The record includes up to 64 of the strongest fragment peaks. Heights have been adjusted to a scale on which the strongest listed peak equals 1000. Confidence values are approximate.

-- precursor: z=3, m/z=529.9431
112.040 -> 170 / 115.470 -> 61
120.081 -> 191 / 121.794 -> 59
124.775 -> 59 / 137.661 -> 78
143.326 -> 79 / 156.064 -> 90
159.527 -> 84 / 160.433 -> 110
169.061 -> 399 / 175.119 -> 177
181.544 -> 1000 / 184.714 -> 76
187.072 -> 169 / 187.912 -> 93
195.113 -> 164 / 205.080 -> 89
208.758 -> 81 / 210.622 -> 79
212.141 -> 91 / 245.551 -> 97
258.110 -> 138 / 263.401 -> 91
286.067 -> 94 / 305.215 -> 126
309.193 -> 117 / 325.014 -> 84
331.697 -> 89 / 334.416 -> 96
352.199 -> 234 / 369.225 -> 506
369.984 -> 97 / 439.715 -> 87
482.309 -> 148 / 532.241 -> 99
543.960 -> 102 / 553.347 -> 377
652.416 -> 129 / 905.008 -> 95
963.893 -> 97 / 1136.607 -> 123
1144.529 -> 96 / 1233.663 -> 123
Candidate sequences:
1. (ac)-SGAPPSYSFVALPPR, probability 0.99
PTMs: acetylation on the N-terminus; Calculated mass: 1586.8093 Da; Intensity explained: 45%; Protein: Secernin-1 (Scrn1, Q9CZC8)
Explained peaks:
m/z 120.081: immonium F
m/z 169.061: b2-H2O
m/z 175.119: y1
m/z 187.072: b2
m/z 195.113: internal-PP
m/z 258.110: b3
m/z 352.199: y3-NH3
m/z 369.225: y3
m/z 482.309: y4
m/z 532.241: internal-PPSYS
m/z 553.347: y5
m/z 652.416: y6
m/z 1136.607: y10
m/z 1233.663: y11

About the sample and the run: Organism: Mus musculus. Sample details: strain: Ts65Dn x B6C3F1 offspring; material: cerebral cortex synaptic fraction; extract: Triton-insoluble synaptic fraction. The digest was prepared with trypsin. Acquisition was done on Orbitrap Fusion.